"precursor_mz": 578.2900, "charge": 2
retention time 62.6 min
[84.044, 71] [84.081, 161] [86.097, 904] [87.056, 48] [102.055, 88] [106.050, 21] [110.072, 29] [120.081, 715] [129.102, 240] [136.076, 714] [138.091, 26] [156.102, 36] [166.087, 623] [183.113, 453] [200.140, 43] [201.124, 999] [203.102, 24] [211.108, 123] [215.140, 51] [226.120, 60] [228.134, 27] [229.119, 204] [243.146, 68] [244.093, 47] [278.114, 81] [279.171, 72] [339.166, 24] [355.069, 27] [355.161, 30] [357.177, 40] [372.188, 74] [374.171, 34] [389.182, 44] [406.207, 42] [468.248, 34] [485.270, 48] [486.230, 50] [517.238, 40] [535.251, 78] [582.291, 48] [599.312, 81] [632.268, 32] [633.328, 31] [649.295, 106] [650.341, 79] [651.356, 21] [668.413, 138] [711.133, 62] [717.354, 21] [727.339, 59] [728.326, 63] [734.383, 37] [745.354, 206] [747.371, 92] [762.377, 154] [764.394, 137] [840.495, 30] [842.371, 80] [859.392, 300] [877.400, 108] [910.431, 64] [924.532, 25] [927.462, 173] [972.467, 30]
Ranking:
1. EVYNKENLF, confident, 99%
Mods: none; Formula: C53H78N12O17; Monoisotopic mass: 1154.5608 Da; Error: +4.0 ppm; Cleavages seen: 4 of 8; Protein match: F-box only protein 32 (FBXO32, Q969P5); Position in protein: 44-52; Measured neutral mass: 1154.565 Da; Order not shown by the fragments: E1-V2, N4-N7
Peak annotations: Imm-E-18 at 84.044 | Imm-K-17 at 84.081 | Imm-L/I at 86.097 | Imm-N at 87.056 | a1 at 102.055 | Imm-F at 120.081 | Imm-Y at 136.076 | y1 at 166.087 | NL-28 internal at 200.140 | a2 at 201.124 | b2-18 at 211.108 | NL internal at 228.134 | b2 at 229.119 | NK internal at 243.146 | EN internal at 244.093 | YN internal at 278.114 | y2 at 279.171 | ENL-18 internal at 339.166 | ENL internal at 357.177 | NKE internal at 372.188 | b3-18 at 374.171 | YNK internal at 406.207 | KENL internal at 485.270 | NKEN internal at 486.230 | YNKE internal at 535.251 | y5-17 at 633.328 | b6-18 at 745.354 | y6-17 at 747.371 | y6 at 764.394 | b7-18 at 859.392 | b7 at 877.400 | y7-17 at 910.431 | y7 at 927.462

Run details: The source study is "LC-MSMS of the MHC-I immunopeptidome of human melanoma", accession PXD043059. This one is from Homo sapiens. Tissue or cell lysis in CHAPS buffer, MHC I immunoprecipitation with W6/32 antibody beads, acid elution, C18 stage-tip peptide isolation; nanoLC-MS/MS on Orbitrap (Q Exactive HF / HF-X), positive mode, data-dependent acquisition. Conditions of this sample: extract: MHC class I immunoprecipitated peptides. The peptides were measured without protease digestion.